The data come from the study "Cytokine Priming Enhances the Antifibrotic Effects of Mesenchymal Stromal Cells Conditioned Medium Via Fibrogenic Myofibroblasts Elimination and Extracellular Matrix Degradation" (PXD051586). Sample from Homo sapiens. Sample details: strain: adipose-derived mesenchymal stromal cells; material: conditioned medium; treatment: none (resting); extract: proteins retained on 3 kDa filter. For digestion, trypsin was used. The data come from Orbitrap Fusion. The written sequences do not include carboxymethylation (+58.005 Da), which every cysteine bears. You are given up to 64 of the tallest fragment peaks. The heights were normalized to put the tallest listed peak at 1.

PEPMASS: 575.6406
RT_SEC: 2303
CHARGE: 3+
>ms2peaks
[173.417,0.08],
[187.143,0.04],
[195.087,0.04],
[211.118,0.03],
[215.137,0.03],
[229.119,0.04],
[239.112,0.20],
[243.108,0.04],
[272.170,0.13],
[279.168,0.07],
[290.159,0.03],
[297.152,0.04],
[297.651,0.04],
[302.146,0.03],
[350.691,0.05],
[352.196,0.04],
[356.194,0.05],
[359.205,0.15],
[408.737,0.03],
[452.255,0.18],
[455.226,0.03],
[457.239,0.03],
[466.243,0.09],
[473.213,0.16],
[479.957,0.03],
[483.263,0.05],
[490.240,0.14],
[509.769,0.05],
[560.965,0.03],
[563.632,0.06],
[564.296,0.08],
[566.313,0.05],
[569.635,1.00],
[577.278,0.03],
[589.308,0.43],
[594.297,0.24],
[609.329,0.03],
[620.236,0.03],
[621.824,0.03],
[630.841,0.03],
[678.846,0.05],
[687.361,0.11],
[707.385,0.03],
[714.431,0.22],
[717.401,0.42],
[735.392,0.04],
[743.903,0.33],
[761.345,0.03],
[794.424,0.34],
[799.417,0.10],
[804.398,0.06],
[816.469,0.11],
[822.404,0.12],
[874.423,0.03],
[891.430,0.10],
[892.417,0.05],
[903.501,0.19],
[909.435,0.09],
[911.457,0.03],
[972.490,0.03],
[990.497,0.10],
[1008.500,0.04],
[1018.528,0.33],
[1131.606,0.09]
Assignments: 272.17 -> y2, 490.24 -> y3, 589.31 -> y4, 717.40 -> y5, 359.21 -> y5++, 816.47 -> y6, 408.74 -> y6++, 903.50 -> y7, 452.26 -> y7++, 1018.53 -> y8, 509.77 -> y8++, 1131.61 -> y9, 566.31 -> y9++, 687.36 -> y11++, 743.90 -> y12++, 794.42 -> y13++, 239.11 -> b2, 352.20 -> b3, 466.24 -> b4, 594.30 -> b5, 297.65 -> b5++, 707.39 -> b6, 822.40 -> b7, 909.44 -> b8, 455.23 -> b8++, 1008.50 -> b9, 473.21 -> y3-NH3, 350.69 -> y5-NH3++, 621.82 -> y10-NH3++, 678.85 -> y11-NH3++, 735.39 -> y12-NH3++, 577.28 -> b5-NH3, 804.40 -> b7-H2O, 891.43 -> b8-H2O, 892.42 -> b8-NH3, 990.50 -> b9-H2O, 609.33 -> b11-H2O++, 211.12 -> a2, 569.64 -> precursor-H2O+++, 187.14 -> int TL-CO, 215.14 -> int TL, 229.12 -> int ID, 243.11 -> int NQ, 356.19 -> int LNQ, 457.24 -> int TLNQ
Candidate peptides:
- HTLNQIDSVKVW(diox)PR: 0.90
Modifications: dioxidation on W12
Molecular formula: C76H121N23O23
Intensity explained: 85%
Cleavages seen: 12 of 13
Source protein: Alpha-2-HS-glycoprotein (AHSG, P12763)
Residues whose order the peaks leave open: P13-R14